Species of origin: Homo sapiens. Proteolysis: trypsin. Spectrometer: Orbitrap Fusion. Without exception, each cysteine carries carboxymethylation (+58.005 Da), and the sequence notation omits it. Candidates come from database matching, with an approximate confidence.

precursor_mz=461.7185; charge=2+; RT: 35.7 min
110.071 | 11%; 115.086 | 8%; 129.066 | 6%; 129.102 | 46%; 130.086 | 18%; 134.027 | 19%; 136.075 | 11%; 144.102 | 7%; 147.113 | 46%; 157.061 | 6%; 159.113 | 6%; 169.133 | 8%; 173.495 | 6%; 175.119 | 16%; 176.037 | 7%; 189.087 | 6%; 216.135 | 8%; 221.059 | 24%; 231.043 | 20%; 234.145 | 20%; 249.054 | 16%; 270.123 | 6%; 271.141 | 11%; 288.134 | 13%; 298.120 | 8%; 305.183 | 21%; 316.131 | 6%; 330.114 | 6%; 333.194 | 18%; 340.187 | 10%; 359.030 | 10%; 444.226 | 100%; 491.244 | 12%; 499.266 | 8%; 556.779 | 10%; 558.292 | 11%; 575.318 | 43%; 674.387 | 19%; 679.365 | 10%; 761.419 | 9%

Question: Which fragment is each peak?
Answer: 129.102 y1-H2O, 147.113 y1, 575.318 y6, 221.059 a2, 305.183 y3, 234.145 y2, 231.043 b2-H2O, 134.027 a1, 674.387 y7, 130.086 y1-NH3, 249.054 b2, 558.292 y6-NH3, 271.141 int(VNG), 761.419 y8, 216.135 y2-H2O, 330.114 b3-H2O

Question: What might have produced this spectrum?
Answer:
- CSVNGVASK: firm

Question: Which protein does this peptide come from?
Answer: Methylcrotonoyl-CoA carboxylase subunit alpha, mitochondrial (MCCC1, Q96RQ3), residues 600 to 608.